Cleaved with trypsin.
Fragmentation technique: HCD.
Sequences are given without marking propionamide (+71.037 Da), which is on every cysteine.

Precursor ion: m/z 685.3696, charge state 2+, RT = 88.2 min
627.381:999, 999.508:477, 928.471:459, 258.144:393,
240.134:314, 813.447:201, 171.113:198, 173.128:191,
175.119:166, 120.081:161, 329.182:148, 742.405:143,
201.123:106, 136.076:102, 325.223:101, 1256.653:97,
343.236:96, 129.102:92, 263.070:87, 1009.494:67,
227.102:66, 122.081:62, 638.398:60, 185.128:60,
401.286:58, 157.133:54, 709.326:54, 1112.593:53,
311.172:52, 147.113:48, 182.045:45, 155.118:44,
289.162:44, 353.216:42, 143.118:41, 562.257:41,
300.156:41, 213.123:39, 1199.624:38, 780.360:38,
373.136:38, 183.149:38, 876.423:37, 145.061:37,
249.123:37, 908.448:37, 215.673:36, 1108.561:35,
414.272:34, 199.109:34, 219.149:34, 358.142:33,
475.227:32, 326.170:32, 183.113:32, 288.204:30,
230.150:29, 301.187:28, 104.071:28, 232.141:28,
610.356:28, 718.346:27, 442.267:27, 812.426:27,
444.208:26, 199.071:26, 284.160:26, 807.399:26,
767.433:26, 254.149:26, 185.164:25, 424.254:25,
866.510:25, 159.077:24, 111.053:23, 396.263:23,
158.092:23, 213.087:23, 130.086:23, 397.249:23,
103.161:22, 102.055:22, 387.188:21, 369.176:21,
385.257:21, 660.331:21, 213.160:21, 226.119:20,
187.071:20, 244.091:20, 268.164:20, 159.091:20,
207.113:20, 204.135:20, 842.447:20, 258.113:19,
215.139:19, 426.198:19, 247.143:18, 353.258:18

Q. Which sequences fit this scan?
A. IGSLADADPELLR
Match confidence: very high

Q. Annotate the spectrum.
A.
102.055 → imm E
143.118 → a2
145.061 → int(GS)
157.133 → int(LA-CO)
158.092 → y1-NH3
159.077 → int(AD-CO)
171.113 → b2
173.128 → int(SL-CO)
175.119 → y1
183.113 → int(SL-H2O)
185.128 → int(LA)
187.071 → int(AD)
199.109 → int(PE-CO)
201.123 → int(SL)
213.087 → int(DP)
227.102 → int(PE)
230.150 → a3
240.134 → b3-H2O
258.144 → b3
288.204 → y2
300.156 → int(LAD)
329.182 → int(GSLA)
353.216 → b4-H2O
373.136 → int(ADAD)
387.188 → int(SLAD)
401.286 → y3
414.272 → a5
424.254 → b5-H2O
442.267 → b5
610.356 → y5-NH3
627.381 → y5
742.405 → y6
813.447 → y7
928.471 → y8
999.508 → y9
1112.593 → y10
1199.624 → y11
1256.653 → y12

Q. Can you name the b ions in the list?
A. b2, b3 and b5.